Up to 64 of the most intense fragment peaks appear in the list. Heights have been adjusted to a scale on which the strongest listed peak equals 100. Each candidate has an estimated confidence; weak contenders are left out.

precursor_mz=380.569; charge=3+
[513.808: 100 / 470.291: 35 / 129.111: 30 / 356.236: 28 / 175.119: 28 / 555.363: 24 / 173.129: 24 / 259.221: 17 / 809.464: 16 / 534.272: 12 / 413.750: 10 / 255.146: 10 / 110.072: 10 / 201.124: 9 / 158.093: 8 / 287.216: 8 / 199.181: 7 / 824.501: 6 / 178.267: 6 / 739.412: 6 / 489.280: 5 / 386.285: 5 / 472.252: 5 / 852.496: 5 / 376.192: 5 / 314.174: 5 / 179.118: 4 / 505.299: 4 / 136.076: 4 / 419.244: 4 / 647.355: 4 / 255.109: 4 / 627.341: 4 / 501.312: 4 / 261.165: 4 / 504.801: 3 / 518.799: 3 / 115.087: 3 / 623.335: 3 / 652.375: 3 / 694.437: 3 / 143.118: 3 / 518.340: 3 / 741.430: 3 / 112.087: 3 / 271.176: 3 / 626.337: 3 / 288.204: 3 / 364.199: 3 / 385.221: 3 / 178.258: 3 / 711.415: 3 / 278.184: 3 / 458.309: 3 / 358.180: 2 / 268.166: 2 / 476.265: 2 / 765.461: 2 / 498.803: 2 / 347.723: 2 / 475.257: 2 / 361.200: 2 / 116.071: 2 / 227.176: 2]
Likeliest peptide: LSLDRPGLLR [0.99]
Mods: none; Calculated mass: 1138.6822 Da; Intensity explained: 64%; Organism: Rhizobium etli; Precursor neutral mass: 1138.685 Da
Peak identities:
175.119 → y1
288.204 → y2
458.309 → y4
555.363 → y5
278.184 → y5^2
356.236 → y6^2
413.750 → y7^2
470.291 → y8^2
513.808 → y9^2
201.124 → b2
739.412 → b7
852.496 → b8
158.093 → y1-17
271.176 → y2-17
694.437 → y6-17
347.723 → y6-17^2
809.464 → y7-17
504.801 → y9-18^2
505.299 → y9-17^2
173.129 → a2
711.415 → a7
824.501 → a8
199.181 → internal LL-28
227.176 → internal LL
268.166 → internal PGL
385.221 → internal LDR
472.252 → internal SLDR
112.087 → Imm-R-17

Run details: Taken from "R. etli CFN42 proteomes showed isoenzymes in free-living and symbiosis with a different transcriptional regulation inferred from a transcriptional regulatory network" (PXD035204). Organism(s): Rhizobium etli CFN 42. Experimental condition: strain: CFN42; material: free-living cells; setting: free-living culture; time: 6 h growth; medium: minimal medium with ammonium chloride and succinate. Proteolysis was carried out with trypsin. Setup: LTQ, HCD.